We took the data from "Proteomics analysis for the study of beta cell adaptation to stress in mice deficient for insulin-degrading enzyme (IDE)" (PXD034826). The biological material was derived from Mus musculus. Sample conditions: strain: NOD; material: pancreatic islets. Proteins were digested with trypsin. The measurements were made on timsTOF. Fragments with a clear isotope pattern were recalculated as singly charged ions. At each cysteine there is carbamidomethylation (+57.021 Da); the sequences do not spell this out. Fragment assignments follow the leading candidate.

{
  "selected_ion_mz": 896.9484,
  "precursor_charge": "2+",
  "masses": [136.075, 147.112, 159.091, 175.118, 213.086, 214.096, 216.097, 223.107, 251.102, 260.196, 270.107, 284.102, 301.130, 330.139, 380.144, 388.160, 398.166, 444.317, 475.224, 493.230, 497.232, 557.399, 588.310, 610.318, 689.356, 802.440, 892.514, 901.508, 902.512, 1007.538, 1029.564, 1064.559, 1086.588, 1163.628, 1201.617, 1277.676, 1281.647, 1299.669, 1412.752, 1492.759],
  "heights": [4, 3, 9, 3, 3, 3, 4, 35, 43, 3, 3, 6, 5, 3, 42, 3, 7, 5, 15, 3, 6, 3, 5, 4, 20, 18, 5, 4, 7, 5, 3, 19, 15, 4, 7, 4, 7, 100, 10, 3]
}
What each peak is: 147.11 -> y1 | 260.20 -> y2 | 444.32 -> y4 | 557.40 -> y5 | 892.51 -> y8 | 1007.54 -> y9 | 1064.56 -> y10 | 1163.63 -> y11 | 1277.68 -> y12 | 1492.76 -> y14 | 301.13 -> b2 | 388.16 -> b3 | 284.10 -> b2-NH3 | 136.08 -> Imm-Y | 159.09 -> Imm-W
Likeliest peptide: WNSQNVGN[Deamidated]GYDIALIK
Chance of being right: 0.99
PTMs: deamidation on N8
Formula: C80H121N21O26
Explained intensity: 18%
Backbone bonds with an ion: 11 of 15
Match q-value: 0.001
Measured neutral mass: 1791.882 Da